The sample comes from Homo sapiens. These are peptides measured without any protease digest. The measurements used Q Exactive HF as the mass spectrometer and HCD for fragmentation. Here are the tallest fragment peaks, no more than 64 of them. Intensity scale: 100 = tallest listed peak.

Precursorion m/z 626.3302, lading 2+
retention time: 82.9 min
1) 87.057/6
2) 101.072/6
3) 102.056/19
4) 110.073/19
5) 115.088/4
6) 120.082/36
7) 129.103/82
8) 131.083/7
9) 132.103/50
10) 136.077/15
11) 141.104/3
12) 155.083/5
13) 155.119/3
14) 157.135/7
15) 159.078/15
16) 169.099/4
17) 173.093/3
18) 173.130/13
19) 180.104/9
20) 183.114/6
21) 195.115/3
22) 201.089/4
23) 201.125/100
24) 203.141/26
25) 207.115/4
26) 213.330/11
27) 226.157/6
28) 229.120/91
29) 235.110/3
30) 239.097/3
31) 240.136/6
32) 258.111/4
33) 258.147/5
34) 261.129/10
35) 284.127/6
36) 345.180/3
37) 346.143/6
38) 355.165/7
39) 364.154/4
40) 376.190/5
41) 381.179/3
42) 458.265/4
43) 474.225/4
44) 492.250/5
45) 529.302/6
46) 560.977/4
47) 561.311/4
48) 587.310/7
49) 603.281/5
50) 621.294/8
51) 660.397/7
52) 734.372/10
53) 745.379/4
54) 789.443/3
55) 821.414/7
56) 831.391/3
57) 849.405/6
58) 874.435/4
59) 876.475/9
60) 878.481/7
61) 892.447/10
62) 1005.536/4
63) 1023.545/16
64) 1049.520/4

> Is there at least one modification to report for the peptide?
None.

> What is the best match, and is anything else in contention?
VEFSEKELSAL
Estimated probability: 90%

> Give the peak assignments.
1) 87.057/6 ?
2) 101.072/6 ?
3) 102.056/19 imm. E
4) 110.073/19 ?
5) 115.088/4 ?
6) 120.082/36 imm. F
7) 129.103/82 ?
8) 131.083/7 int(SA-CO)
9) 132.103/50 y1
10) 136.077/15 ?
11) 141.104/3 ?
12) 155.083/5 ?
13) 155.119/3 ?
14) 157.135/7 ?
15) 159.078/15 int(SA)
16) 169.099/4 ?
17) 173.093/3 ?
18) 173.130/13 ?
19) 180.104/9 ?
20) 183.114/6 ?
21) 195.115/3 ?
22) 201.089/4 ?
23) 201.125/100 a2
24) 203.141/26 y2
25) 207.115/4 int(FS-CO)
26) 213.330/11 ?
27) 226.157/6 ?
28) 229.120/91 b2
29) 235.110/3 int(FS)
30) 239.097/3 ?
31) 240.136/6 int(EK-H2O)
32) 258.111/4 ?
33) 258.147/5 int(EK)
34) 261.129/10 ?
35) 284.127/6 ?
36) 345.180/3 int(SEK)
37) 346.143/6 int(EFS-H2O)
38) 355.165/7 ?
39) 364.154/4 int(EFS)
40) 376.190/5 b3
41) 381.179/3 ?
42) 458.265/4 int(KELS)
43) 474.225/4 int(SEKE)
44) 492.250/5 int(FSEK)
45) 529.302/6 ?
46) 560.977/4 ?
47) 561.311/4 ?
48) 587.310/7 ?
49) 603.281/5 ?
50) 621.294/8 ?
51) 660.397/7 y6
52) 734.372/10 ?
53) 745.379/4 ?
54) 789.443/3 y7
55) 821.414/7 a7
56) 831.391/3 b7-H2O
57) 849.405/6 b7
58) 874.435/4 ?
59) 876.475/9 y8
60) 878.481/7 ?
61) 892.447/10 ?
62) 1005.536/4 y9-H2O
63) 1023.545/16 y9
64) 1049.520/4 b9

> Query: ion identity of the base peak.
m/z 201.125 represents a2, namely the first 2 residues (VE), charge 1+, minus CO.